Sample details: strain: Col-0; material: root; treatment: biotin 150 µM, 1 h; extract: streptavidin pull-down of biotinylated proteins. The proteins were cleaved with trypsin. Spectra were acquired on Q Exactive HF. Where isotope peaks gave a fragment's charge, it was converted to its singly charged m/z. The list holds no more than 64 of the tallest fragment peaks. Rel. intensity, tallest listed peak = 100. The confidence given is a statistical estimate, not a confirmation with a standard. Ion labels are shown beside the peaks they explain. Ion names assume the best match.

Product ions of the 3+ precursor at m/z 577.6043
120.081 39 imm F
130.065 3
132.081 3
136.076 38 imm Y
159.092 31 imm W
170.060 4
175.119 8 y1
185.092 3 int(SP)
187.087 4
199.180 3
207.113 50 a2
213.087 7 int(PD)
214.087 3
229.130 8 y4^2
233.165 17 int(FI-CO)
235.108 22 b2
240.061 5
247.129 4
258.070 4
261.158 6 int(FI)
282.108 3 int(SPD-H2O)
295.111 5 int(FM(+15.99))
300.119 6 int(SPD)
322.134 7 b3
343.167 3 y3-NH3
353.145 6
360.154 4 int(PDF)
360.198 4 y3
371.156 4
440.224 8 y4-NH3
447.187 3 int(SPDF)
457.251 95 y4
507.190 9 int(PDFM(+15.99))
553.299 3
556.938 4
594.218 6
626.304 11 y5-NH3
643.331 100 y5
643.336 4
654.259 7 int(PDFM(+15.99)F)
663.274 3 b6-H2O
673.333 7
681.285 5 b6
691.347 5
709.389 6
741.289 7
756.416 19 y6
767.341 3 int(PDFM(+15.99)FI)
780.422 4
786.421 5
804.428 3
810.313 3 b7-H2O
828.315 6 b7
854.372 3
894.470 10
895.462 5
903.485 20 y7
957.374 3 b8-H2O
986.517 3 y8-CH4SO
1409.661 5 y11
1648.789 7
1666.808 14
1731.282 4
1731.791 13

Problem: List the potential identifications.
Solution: AYSPDFM(+15.99)FIWPNAR (secure)

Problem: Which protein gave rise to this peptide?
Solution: Methylcrotonoyl-CoA carboxylase beta chain, mitochondrial (MCCB, Q9LDD8), residues 480 to 493; number of other genes with the same peptide: 2.